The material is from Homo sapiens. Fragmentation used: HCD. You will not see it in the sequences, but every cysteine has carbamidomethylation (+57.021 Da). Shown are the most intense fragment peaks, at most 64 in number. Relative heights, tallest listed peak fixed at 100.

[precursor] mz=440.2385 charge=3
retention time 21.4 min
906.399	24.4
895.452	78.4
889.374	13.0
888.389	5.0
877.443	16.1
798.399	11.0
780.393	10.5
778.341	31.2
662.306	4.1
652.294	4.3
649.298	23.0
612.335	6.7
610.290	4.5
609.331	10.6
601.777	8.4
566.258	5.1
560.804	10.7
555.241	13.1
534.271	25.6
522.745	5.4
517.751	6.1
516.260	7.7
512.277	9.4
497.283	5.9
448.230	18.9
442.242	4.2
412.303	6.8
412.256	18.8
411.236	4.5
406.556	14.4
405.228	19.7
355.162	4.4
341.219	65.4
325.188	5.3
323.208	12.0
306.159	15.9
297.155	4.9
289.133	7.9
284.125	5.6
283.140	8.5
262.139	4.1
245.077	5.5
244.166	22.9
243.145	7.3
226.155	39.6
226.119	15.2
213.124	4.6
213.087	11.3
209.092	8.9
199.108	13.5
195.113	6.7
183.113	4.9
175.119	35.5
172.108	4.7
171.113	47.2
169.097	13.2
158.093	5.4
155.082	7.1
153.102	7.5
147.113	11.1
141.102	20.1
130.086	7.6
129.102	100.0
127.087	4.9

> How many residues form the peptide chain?
It contains 13 residues.

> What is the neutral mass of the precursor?
Computed: 1317.694 Da. Method: (m/z − 1.00728) × 3.

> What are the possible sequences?
1. TPPKPGEAEAPPK 0.99

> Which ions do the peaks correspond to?
147.113 = y1, 244.166 = y2, 341.219 = y3, 171.113 = y3^2, 412.256 = y4, 612.335 = y6, 798.399 = y8, 895.452 = y9, 448.230 = y9^2, 512.277 = y10^2, 560.804 = y11^2, 609.331 = y12^2, 406.556 = y12^3, 199.108 = b2, 129.102 = y1-H2O, 130.086 = y1-NH3, 226.155 = y2-H2O, 323.208 = y3-H2O, 780.393 = y8-H2O, 877.443 = y9-H2O, 284.125 = internal-PGE, 355.162 = internal-PGEA, 555.241 = internal-PGEAEA